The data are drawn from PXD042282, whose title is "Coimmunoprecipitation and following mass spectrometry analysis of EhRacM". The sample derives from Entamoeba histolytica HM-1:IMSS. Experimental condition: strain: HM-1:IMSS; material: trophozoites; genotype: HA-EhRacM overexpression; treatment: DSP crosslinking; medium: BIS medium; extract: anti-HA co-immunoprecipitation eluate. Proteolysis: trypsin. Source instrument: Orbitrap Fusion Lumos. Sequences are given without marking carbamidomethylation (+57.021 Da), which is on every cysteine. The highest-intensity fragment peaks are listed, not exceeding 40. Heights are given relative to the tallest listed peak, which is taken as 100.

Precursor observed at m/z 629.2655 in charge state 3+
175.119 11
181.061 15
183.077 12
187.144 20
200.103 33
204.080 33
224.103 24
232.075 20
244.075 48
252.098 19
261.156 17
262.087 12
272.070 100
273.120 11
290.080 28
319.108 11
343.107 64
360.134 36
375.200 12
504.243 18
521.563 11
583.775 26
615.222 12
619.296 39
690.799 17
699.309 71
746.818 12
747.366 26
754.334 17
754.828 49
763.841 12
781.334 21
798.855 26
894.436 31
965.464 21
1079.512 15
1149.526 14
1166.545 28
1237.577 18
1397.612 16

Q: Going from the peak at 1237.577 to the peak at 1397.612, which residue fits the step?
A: The residue mass of cysteine (C) with carbamidomethylation is 160.031, which matches the gap of 160.035.

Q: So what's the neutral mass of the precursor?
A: Using (m/z − 1.00728) × 3, the mass is 1884.775 Da.

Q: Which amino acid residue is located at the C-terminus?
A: Lysine (K).

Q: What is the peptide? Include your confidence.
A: ECAQCASNAFKDENNK - 99%

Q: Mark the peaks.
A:
y(2): 261.16
y(3): 375.20
y(4): 504.24
y(6): 747.37
y(7): 894.44
y(8): 965.46
y(9): 1079.51
y(10): 1166.55
y(10)++: 583.78
y(11): 1237.58
y(11)++: 619.30
y(12): 1397.61
y(12)++: 699.31
y(14)++: 798.86
b(2): 290.08
y(10)-NH3: 1149.53
y(12)-NH3++: 690.80
y(13)-H2O++: 754.33
y(13)-NH3++: 754.83
b(2)-H2O: 272.07
b(3)-H2O: 343.11
a(2): 262.09
int(AQ): 200.10
int(CA-CO): 204.08
int(CA): 232.08
int(ASN): 273.12
int(CAS): 319.11
int(CAQ): 360.13

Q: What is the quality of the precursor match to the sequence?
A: Calculated m/z 629.2650 implies an error of +0.9 ppm.

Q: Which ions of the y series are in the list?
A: y2, y3, y4, y6, y7, y8, y9, y10, y11, y12 and y14.

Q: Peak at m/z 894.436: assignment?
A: m/z 894.436 is y(7): the last 7 residues (FKDENNK), charge 1+.